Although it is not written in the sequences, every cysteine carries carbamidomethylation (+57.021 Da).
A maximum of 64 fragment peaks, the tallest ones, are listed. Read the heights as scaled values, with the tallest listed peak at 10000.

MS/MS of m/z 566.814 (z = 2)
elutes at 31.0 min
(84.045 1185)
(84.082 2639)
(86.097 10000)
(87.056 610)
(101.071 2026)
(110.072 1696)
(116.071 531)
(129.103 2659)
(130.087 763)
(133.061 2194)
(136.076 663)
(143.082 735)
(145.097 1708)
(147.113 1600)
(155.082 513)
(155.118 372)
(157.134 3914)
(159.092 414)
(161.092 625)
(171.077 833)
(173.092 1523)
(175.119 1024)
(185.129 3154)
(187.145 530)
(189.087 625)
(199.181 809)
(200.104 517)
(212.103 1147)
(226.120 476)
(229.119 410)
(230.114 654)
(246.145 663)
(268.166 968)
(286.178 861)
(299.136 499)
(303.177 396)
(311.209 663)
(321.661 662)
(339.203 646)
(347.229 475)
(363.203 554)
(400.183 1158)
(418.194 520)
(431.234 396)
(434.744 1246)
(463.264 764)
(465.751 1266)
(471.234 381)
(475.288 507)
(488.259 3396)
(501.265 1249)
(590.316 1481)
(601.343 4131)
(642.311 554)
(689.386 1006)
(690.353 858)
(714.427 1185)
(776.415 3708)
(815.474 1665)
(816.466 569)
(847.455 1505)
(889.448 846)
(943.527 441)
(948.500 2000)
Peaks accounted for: 86.097 immonium L/I | 157.134 a2+ | 776.415 y7+ | 185.129 b2+ | 129.103 y1-H2O+ | 84.082 immonium K-NH3 | 101.071 immonium Q | 948.500 y9+ | 145.097 AT-CO internal | 147.113 y1+ | 173.092 AT internal | 847.455 y8+ | 590.316 y5+ | 465.751 y9-H2O++ | 501.265 y10-H2O++ | 84.045 immonium Q-NH3 | 212.103 QT-H2O internal | 689.386 y6+ | 268.166 b3-H2O+ | 286.178 b3+ | 130.087 y1-NH3+ | 230.114 QT internal | 339.203 b4-H2O+ | 155.082 AT-H2O internal | 475.288 y4+ | 347.229 y3+
Candidate: LATASVDQTVK [0.99]
Formula: C48H85N13O18
Protein's organism: Homo sapiens
Order not fixed by the main ion series: L1-A2, T9-V10

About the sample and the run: Organism(s): Homo sapiens. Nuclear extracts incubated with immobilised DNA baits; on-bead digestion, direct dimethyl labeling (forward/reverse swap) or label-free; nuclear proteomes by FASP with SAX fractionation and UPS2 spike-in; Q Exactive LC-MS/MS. Sample details: method: label-free. Fragmentation method: HCD.